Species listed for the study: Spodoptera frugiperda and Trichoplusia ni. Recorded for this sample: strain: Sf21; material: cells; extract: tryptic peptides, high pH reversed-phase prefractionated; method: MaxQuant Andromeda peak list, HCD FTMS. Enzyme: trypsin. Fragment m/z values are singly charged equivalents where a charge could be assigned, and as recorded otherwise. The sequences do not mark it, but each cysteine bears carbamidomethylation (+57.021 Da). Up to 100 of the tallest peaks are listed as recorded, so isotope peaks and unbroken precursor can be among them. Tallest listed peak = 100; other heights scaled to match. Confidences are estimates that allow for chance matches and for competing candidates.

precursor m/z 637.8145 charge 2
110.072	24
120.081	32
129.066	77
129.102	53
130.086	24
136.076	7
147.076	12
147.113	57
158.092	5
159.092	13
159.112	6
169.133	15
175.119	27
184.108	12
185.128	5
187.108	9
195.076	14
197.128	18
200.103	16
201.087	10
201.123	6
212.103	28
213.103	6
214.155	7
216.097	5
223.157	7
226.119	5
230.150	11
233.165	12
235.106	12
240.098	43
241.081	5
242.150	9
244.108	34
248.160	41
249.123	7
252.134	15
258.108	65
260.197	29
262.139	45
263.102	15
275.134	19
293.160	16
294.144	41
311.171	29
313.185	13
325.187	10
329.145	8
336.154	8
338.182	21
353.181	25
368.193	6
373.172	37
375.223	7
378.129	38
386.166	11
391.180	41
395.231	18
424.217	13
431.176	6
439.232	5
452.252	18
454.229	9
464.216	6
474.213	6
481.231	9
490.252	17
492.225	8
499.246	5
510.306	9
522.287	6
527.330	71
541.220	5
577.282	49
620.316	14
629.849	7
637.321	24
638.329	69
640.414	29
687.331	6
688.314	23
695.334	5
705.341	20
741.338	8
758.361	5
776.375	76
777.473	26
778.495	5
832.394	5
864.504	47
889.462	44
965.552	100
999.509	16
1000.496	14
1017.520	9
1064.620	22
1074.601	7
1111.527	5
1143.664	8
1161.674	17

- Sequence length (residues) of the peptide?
  Number of residues: 12.

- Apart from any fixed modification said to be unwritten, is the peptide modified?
  Nope.

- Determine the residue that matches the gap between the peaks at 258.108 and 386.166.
  The separation is 128.058, consistent with glutamine (Q) at residue mass 128.059.

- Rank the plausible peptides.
  GAEQLAQSVEDK
Estimated probability: 99%

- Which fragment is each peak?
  [(129.066, "b2"), (129.102, "y1-18"), (130.086, "y1-17"), (147.113, "y1"), (240.098, "b3-18"), (258.108, "b3"), (262.139, "y2"), (313.185, "int. QLA"), (329.145, "int. AEQ"), (373.172, "y3-18"), (386.166, "b4"), (391.180, "y3"), (431.176, "int. SVED"), (490.252, "y4"), (499.246, "b5"), (577.282, "y5"), (687.331, "y6-18"), (688.314, "y6-17"), (705.341, "y6"), (758.361, "y7-18"), (776.375, "y7"), (889.462, "y8"), (999.509, "y9-18"), (1000.496, "y9-17"), (1017.520, "y9")]

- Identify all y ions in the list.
  y1, y2, y3, y4, y5, y6, y7, y8 and y9.

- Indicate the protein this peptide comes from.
  Ankyrin-3 isoform X1 (LOC118280717, A0A9R0DXM4, Spodoptera frugiperda), residues 1962 to 1973; number of other genes with the same peptide: 1.

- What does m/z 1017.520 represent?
  The peak at m/z 1017.520 comes from y9, that is, the last 9 residues (QLAQSVEDK), charge 1+.